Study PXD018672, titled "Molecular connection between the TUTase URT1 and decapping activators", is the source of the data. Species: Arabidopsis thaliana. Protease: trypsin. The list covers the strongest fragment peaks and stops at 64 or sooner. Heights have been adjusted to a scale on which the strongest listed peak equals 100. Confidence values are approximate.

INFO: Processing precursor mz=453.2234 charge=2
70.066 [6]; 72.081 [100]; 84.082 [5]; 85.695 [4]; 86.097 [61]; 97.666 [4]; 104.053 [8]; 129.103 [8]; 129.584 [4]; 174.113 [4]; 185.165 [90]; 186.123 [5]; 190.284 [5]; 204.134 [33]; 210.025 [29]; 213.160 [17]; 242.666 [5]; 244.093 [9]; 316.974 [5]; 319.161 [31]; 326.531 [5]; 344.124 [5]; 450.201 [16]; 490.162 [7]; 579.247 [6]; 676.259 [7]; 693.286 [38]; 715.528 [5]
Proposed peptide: VLNEMN(deam)GK (prob. 0.99)
Elemental formula: C37H64N10O14S | Precursor mass error: -0.2 ppm | Explained intensity: 85% | Backbone bonds with an ion: 5 of 7 | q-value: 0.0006 | Observed mass: 904.432 Da
Identified fragments: 72.081 [V immonium] | 185.165 [a2] | 86.097 [L/I immonium] | 693.286 [y6] | 204.134 [y2] | 319.161 [y3] | 213.160 [b2] | 450.201 [y4] | 244.093 [int NE] | 129.103 [y1-H2O] | 104.053 [M immonium] | 676.259 [y6-NH3] | 490.162 [int NEMN(deam)] | 579.247 [y5] | 186.123 [y2-H2O] | 84.082 [K-NH3 immonium]